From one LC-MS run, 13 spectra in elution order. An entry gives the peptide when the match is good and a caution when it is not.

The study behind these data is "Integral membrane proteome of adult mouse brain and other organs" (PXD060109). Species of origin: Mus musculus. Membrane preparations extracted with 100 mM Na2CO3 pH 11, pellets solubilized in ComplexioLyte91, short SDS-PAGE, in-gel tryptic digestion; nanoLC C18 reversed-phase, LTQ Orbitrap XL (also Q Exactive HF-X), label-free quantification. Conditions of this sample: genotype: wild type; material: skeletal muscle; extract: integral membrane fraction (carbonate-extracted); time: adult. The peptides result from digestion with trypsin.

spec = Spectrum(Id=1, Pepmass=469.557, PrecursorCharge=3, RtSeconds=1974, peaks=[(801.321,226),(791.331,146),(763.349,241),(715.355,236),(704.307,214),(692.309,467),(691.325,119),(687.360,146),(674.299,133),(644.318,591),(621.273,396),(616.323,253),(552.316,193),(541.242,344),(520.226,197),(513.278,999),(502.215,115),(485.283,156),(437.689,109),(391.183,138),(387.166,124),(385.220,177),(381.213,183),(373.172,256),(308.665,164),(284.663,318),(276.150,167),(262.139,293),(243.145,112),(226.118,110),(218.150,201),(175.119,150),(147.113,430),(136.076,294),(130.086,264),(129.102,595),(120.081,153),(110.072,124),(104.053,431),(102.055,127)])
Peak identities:
ion	m/z
immonium E	102.06
immonium M	104.05
y1-H2O	129.10
y1-NH3	130.09
y1	147.11
y2	262.14
y3-H2O	373.17
b3	385.22
y3	391.18
a4	485.28
y4-H2O	502.22
b4	513.28
y4	520.23
a5	616.32
y5	621.27
b5	644.32
y6-H2O	674.30
a6	687.36
y6	692.31
b6	715.36
y7	763.35
Best hit: IRDQMAATEQ(deam)DK, probability 99%

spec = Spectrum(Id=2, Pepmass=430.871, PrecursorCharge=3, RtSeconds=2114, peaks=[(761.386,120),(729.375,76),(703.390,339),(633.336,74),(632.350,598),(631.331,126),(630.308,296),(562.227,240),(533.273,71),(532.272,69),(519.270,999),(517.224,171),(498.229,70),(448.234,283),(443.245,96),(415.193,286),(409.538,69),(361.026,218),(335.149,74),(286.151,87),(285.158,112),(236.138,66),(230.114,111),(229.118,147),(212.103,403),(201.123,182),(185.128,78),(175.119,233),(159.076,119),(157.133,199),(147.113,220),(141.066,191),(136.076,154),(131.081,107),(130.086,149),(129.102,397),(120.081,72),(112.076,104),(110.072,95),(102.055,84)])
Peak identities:
ion	m/z
immonium E	102.06
y1-H2O	129.10
y1-NH3	130.09
y1	147.11
y2-NH3	201.12
b2	286.15
parent-CH4SO^3+	409.54
b3	415.19
b4-CH4SO	498.23
y5	517.22
b4	562.23
y6	630.31
y7	729.38
Best hit: REEM(ox)VLD(-h2o)DSAK, probability 40%; alternatively REEM(ox)VLDD(-h2o)SAK, probability 40%; alternatively REEM(ox)VLDDS(-h2o)AK, probability 10%
Too few site-determining ions to place the modification firmly.

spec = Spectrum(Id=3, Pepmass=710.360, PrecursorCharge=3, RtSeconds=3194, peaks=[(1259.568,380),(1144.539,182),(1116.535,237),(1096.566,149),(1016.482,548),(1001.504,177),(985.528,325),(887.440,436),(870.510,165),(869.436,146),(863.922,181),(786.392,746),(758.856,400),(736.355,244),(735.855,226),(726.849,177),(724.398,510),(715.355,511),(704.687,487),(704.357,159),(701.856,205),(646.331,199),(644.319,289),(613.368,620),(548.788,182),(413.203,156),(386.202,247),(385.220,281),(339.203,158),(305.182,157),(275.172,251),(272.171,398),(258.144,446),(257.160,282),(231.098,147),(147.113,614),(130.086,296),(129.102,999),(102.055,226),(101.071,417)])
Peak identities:
ion	m/z
immonium Q	101.07
immonium E	102.06
y1-H2O	129.10
y1-NH3	130.09
y1	147.11
int. TE	231.10
y2-H2O	257.16
y2-NH3	258.14
y2	275.17
int. PLQ	339.20
b3	385.22
y3-NH3	386.20
y9-NH3^2+	548.79
y5	613.37
b5	644.32
parent-H2O^3+	704.36
parent-NH3^3+	704.69
b6	715.36
y6-H2O	724.40
b13^2+	758.86
b7	786.39
b15^2+	863.92
b8-H2O	869.44
y7	870.51
b8	887.44
y8	985.53
b9	1016.48
y9-NH3	1096.57
b10	1144.54
b11	1259.57
Best hit: IRDQMAATEQDKT(fo)PLQQK, probability 75%; alternatively IRDQMAATEQDK(fo)TPLQQK, probability 10%
Too few site-determining ions to place the modification firmly.

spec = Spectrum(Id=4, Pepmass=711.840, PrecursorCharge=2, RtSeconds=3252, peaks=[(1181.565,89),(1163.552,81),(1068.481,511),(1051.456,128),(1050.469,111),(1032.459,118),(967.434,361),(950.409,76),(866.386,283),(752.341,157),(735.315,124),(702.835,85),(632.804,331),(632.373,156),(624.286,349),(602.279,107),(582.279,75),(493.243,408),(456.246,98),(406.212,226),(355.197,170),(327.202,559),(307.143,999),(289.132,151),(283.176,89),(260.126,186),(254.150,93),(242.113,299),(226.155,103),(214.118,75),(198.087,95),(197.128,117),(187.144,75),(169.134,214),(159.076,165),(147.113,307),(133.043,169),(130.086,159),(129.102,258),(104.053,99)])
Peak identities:
ion	m/z
immonium M	104.05
y1-H2O	129.10
y1-NH3	130.09
immonium C(cam)	133.04
y1	147.11
b2	159.08
int. LT(-h2o)-CO	169.13
int. LT(-h2o)	197.13
b3-H2O	242.11
b3	260.13
y2-H2O	289.13
y2	307.14
b4-H2O	355.20
y3	406.21
b5	456.25
y4	493.24
y10^2+	582.28
y5	624.29
y11^2+	632.80
parent-H2O^2+	702.84
y6-NH3	735.32
y6	752.34
y7	866.39
y8-NH3	950.41
y8	967.43
y9-H2O	1032.46
y9	1050.47
y10	1163.55
Best hit: TGTLT(-h2o)TNQMSVC(cam)K, probability 50%; alternatively TGT(-h2o)LTTNQMSVC(cam)K, probability 25%
Too few site-determining ions to place the modification firmly.

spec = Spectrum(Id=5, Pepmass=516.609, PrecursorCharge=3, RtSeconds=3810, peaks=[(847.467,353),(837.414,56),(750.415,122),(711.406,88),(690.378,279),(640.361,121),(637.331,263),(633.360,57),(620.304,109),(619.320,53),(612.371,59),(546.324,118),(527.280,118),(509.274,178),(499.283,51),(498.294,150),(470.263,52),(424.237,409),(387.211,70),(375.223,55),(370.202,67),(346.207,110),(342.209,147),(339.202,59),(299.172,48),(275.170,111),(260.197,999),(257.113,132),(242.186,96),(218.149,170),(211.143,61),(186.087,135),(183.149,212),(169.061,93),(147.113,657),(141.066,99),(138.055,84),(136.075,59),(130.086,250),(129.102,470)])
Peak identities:
ion	m/z
a1	129.10
y1-NH3	130.09
y1	147.11
y2	218.15
b4	470.26
b5-H2O	509.27
b5	527.28
y6	546.32
a6	612.37
y7	633.36
b6	640.36
y8	690.38
b7	711.41
y9	837.41
Best hit: (fo)-KAEIGIAM(ox)GSGTAVAK, probability 55%; alternatively K(fo)AEIGIAM(ox)GSGTAVAK, probability 5%
Too few site-determining ions to place the modification firmly.

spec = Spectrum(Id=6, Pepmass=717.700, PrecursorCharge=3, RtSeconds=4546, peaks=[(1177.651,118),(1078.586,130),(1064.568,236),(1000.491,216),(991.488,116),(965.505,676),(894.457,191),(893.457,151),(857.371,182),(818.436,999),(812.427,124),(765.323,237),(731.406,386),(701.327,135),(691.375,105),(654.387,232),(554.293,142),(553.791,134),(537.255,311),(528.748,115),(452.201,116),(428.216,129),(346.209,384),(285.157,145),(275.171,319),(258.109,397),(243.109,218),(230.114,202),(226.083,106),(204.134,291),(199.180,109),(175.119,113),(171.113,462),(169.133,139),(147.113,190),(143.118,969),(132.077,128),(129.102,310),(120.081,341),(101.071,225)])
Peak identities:
ion	m/z
immonium Q	101.07
immonium F	120.08
y1-H2O	129.10
a2	143.12
y1	147.11
b2	171.11
y2	204.13
int. NQ	243.11
y3	275.17
b3	285.16
y4	346.21
b9^2+	537.26
y8	731.41
b7	812.43
y9	818.44
y10	965.51
y11	1078.59
Best hit: AVNQDKK(fo)NM(ox)LFSGTNIAAGK, probability 65%; alternatively AVNQDK(fo)KNM(ox)LFSGTNIAAGK, probability 20%
Too few site-determining ions to place the modification firmly.

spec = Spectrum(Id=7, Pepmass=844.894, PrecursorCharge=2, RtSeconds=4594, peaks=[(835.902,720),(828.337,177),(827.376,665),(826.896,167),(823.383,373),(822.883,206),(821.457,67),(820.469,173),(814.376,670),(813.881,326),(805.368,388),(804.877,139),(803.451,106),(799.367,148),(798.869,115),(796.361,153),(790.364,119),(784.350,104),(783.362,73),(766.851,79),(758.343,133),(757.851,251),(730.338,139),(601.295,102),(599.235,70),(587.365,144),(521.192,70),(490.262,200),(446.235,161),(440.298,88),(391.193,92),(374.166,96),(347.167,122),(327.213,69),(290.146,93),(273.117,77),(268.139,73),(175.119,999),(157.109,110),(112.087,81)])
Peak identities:
ion	m/z
immonium R-NH3	112.09
y1-H2O	157.11
y1	175.12
y2-NH3	273.12
y2	290.15
b3	327.21
y3-NH3	374.17
y3	391.19
b4	440.30
y4	490.26
b5	587.37
y5-H2O	601.30
y13^2+	766.85
Best hit: RIGIFSENEEVTDR with an aluminium ion in place of three protons (+23.958 Da) (unlocalised), probability 90%

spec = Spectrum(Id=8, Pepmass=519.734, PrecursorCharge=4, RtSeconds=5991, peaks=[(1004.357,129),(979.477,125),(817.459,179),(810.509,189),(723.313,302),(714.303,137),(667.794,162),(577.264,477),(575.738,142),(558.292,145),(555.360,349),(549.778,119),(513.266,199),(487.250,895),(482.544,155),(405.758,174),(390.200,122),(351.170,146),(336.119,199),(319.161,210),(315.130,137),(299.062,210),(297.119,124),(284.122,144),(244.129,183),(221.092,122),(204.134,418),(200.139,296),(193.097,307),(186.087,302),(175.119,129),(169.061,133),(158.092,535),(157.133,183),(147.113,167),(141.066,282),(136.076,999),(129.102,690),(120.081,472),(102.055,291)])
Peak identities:
ion	m/z
immonium E	102.06
y1-H2O	129.10
immonium Y	136.08
y1	147.11
a2	158.09
b2-NH3	169.06
b2	186.09
y2	204.13
b3-H2O	297.12
b3	315.13
y3	351.17
y5-CH4SO	513.27
y9^2+	575.74
y5	577.26
y11^2+	667.79
y12-H2O^2+	723.31
y8-H2O	1004.36
Best hit: NAENAIEALKEYEPEM(ox)GK with an aluminium ion in place of three protons (+23.958 Da) (unlocalised), probability 40%

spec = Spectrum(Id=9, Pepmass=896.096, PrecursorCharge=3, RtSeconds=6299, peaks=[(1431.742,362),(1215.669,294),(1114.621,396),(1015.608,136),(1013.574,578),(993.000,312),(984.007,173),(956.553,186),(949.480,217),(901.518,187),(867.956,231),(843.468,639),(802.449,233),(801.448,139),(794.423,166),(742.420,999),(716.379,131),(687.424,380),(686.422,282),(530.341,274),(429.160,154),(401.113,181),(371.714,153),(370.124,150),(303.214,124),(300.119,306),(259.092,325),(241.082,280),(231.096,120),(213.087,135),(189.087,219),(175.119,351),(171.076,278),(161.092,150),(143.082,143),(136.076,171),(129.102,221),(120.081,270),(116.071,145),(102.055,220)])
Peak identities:
ion	m/z
immonium E	102.06
immonium F	120.08
immonium Y	136.08
a2	161.09
b2-H2O	171.08
y1	175.12
b2	189.09
int. PD	213.09
int. TE	231.10
int. EE(-h2o)	241.08
b3-H2O	300.12
y2	303.21
y6^2+	371.71
int. EE(-h2o)C(cam)	401.11
b4	429.16
y4	530.34
y13^2+	716.38
y6	742.42
y15^2+	794.42
y7	843.47
y16^2+	867.96
y17^2+	949.48
y8	956.55
y18^2+	993.00
y9	1013.57
y10	1114.62
y11	1215.67
y13	1431.74
Best hit: STEE(-h2o)C(cam)LSYFGVSETTGLTPDQVKR, probability 45%; alternatively STE(-h2o)EC(cam)LSYFGVSETTGLTPDQVKR, probability 20%; alternatively STEEC(cam)LS(-h2o)YFGVSETTGLTPDQVKR, probability 10%; alternatively ST(-h2o)EEC(cam)LSYFGVSETTGLTPDQVKR, probability 5%
Too few site-determining ions to place the modification firmly.

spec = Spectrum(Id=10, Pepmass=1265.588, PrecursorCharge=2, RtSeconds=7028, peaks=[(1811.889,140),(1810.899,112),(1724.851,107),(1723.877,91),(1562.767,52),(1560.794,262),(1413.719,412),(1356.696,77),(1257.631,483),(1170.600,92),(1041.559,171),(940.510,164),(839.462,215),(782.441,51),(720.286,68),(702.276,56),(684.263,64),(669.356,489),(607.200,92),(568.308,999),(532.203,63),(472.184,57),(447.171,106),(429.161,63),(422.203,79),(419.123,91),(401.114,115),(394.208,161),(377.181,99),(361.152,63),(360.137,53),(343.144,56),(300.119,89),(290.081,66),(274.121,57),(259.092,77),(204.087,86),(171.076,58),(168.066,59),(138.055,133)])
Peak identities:
ion	m/z
b2-H2O	171.08
int. EE	259.09
int. C(cam)L	274.12
int. EC(cam)	290.08
b3-H2O	300.12
int. C(cam)LS-H2O	343.14
int. TEE	360.14
int. C(cam)LS	361.15
int. EEC(cam)-H2O	401.11
int. EEC(cam)	419.12
int. PD(-h2o)QV	422.20
b4-H2O	429.16
b4	447.17
int. EEC(cam)L	532.20
y5	568.31
b5	607.20
y6	669.36
b6-H2O	702.28
b6	720.29
y7	782.44
y8	839.46
y9	940.51
y10	1041.56
y11	1170.60
y12	1257.63
y13	1356.70
y14	1413.72
y15	1560.79
y17	1810.90
y17 iso1	1811.89
Best hit: STEEC(cam)LSYFGVSETTGLTPD(-h2o)QVK, probability 85%

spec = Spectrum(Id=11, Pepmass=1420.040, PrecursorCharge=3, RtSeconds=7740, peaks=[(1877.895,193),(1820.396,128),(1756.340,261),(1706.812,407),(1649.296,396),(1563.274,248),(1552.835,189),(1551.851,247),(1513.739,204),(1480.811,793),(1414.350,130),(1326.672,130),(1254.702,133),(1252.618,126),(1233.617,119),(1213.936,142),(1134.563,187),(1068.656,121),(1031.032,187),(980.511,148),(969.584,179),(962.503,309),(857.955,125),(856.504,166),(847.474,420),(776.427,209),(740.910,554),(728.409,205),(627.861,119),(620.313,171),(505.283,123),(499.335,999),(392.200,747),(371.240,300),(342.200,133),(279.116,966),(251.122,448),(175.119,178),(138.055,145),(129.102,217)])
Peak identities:
ion	m/z
y1	175.12
a2	251.12
b2	279.12
int. IID	342.20
y3	371.24
b3	392.20
y4	499.34
b4	505.28
b5	620.31
y11^2+	627.86
y6	728.41
y13^2+	740.91
y14^2+	776.43
b7	847.47
y7	856.50
y15^2+	857.96
b8	962.50
y8	969.58
y18^2+	980.51
y19^2+	1031.03
y9	1068.66
b11	1233.62
parent-NH3^3+	1414.35
y13	1480.81
y14	1551.85
Best hit: MFIIDKVDGDVC(pam)SLNEFSITGSTYAPEGEVLKNDKPVR, probability 65%

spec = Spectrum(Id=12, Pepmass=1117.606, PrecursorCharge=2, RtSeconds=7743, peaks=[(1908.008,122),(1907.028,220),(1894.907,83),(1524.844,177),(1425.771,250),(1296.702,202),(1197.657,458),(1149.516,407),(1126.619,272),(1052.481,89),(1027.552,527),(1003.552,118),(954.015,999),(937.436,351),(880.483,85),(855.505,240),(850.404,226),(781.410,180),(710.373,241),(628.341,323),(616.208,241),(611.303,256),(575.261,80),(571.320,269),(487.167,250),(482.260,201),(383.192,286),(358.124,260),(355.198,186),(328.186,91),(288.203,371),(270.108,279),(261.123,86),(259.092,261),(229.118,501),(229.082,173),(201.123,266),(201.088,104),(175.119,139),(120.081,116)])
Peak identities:
ion	m/z
y1	175.12
a2	201.12
b2	229.12
int. PGD	270.11
y2	288.20
b3	328.19
int. PGDI	383.19
b5	482.26
y5	571.32
int. PGDIVE	611.30
b7	710.37
y7	855.51
y18^2+	954.02
y19^2+	1003.55
y9	1027.55
y10	1126.62
y11	1197.66
y13	1425.77
y14	1524.84
y18	1907.03
Best hit: DIVPGDIVEVAVGDK(cam)VPADIR, probability 50%; alternatively DIVPGDIVEVAVGDKVPAD(cam)IR, probability 10%; alternatively DIVPGDIVEVAVGDKVPAD(cam)LR, probability 10%

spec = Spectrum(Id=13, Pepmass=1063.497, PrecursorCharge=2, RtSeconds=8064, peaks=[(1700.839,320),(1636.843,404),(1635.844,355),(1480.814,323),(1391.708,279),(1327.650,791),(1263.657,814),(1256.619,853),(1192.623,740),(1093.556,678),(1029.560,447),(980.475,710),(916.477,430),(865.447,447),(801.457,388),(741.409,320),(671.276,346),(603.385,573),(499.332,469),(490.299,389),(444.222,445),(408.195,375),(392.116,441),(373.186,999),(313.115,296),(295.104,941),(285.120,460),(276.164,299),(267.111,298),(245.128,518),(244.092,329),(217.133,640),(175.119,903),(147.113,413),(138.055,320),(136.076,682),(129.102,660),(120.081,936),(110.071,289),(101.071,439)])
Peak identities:
ion	m/z
immonium Q	101.07
immonium F	120.08
immonium Y	136.08
y1	175.12
int. PF-CO	217.13
int. PF	245.13
y2	276.16
a4	285.12
b4-H2O	295.10
b4	313.12
int. PFQ	373.19
int. PFQA	444.22
y4	490.30
y5	603.39
b7	671.28
y7	865.45
y8-CH4SO	916.48
y8	980.48
y9-CH4SO	1029.56
y9	1093.56
y10-CH4SO	1192.62
y10	1256.62
y11-CH4SO	1263.66
y11	1327.65
y12-CH4SO	1391.71
y14-CH4SO	1635.84
y14-CH4SO iso1	1636.84
Best hit: GD(-h2o)GTNPFQAYLDM(ox)DLTLTR, probability 60%; alternatively GDGT(-h2o)NPFQAYLDM(ox)DLTLTR, probability 25%
Too few site-determining ions to place the modification firmly.